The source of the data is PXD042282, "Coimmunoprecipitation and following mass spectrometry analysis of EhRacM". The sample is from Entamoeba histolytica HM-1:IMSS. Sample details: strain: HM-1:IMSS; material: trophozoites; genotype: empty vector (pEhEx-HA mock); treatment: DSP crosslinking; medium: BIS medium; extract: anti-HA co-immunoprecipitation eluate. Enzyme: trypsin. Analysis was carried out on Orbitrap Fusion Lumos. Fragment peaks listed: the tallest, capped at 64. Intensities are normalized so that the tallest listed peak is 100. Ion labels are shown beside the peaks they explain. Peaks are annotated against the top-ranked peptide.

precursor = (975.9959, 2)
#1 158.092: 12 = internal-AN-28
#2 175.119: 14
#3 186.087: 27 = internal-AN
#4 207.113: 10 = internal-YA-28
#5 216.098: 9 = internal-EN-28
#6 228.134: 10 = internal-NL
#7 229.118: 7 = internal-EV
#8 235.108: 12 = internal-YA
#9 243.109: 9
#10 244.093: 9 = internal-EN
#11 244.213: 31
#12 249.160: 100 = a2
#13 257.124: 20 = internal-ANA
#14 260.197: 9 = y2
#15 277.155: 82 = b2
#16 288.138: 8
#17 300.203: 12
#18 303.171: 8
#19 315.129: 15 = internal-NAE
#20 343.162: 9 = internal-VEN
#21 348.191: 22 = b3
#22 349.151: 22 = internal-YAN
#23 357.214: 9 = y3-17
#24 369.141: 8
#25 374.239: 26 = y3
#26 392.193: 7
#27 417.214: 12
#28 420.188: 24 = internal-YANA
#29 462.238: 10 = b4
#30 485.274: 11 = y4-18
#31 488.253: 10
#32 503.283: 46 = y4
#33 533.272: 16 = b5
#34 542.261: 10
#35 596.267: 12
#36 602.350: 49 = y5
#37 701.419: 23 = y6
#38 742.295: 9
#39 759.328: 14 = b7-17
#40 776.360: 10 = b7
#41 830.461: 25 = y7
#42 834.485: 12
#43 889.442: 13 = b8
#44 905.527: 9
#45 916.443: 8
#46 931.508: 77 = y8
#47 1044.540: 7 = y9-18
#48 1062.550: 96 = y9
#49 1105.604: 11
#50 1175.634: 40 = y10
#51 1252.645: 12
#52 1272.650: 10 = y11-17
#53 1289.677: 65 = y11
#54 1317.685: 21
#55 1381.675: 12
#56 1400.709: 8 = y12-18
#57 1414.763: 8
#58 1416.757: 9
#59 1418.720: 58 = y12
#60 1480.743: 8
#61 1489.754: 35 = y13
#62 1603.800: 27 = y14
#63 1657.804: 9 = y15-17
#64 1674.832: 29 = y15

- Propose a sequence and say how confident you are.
  1) IYANAENLMTEVVENIK | 99%

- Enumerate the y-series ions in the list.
  y2, y3, y4, y5, y6, y7, y8, y9, y10, y11, y12, y13, y14 and y15.

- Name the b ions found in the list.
  b2, b3, b4, b5, b7 and b8.

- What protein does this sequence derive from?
  p-glycoprotein 6, putative (EHI_050640, B1N2J5), residues 180 to 196.

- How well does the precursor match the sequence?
  +0.2 ppm, based on a calculated m/z of 975.9957.